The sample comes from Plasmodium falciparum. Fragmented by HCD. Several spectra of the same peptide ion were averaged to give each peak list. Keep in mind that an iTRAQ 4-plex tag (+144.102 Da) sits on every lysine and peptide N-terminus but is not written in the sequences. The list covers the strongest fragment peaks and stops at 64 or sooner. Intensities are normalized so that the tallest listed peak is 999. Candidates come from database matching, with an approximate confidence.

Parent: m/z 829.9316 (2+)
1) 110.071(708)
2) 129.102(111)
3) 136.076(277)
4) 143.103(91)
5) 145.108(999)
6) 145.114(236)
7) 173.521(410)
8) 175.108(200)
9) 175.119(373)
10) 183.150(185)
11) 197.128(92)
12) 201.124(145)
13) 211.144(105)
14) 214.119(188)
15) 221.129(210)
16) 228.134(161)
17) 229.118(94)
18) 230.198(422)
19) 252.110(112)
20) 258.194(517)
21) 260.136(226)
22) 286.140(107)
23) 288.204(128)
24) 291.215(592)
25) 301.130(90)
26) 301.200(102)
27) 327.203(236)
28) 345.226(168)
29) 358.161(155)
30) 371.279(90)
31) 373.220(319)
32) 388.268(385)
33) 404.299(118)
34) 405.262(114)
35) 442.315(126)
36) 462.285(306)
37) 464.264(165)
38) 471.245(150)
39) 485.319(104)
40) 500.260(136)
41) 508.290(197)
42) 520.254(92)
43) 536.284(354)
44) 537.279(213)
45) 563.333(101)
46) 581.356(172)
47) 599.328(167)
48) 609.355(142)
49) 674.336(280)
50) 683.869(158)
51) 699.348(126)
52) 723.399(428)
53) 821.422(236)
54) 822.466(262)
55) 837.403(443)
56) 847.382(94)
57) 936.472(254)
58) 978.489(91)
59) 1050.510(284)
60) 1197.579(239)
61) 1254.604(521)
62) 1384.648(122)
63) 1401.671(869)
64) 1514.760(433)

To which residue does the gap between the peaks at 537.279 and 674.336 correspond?
A gap of 137.057 fits histidine (H), residue mass 137.059.

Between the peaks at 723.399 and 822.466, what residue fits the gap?
The residue mass of valine (V) is 99.068, which matches the gap of 99.067.

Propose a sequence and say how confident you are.
IFGFNVYHNFTR - high

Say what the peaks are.
* 110.071 = imm H
* 136.076 = imm Y
* 145.108 = tag ion
* 175.119 = y1
* 214.119 = int. NV
* 230.198 = a1
* 252.110 = int. HN
* 258.194 = b1
* 301.130 = int. YH
* 405.262 = b2
* 462.285 = b3
* 520.254 = y4-NH3
* 537.279 = y4
* 581.356 = a4
* 609.355 = b4
* 674.336 = y5
* 723.399 = b5
* 821.422 = prec-NH3²⁺
* 822.466 = b6
* 837.403 = y6
* 936.472 = y7
* 1050.510 = y8
* 1197.579 = y9
* 1254.604 = y10
* 1384.648 = y11-NH3
* 1401.671 = y11

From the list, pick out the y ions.
y1, y4, y5, y6, y7, y8, y9, y10 and y11.

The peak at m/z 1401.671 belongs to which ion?
m/z 1401.671 is identified as y11, representing the last 11 residues (FGFNVYHNFTR), charge 1+.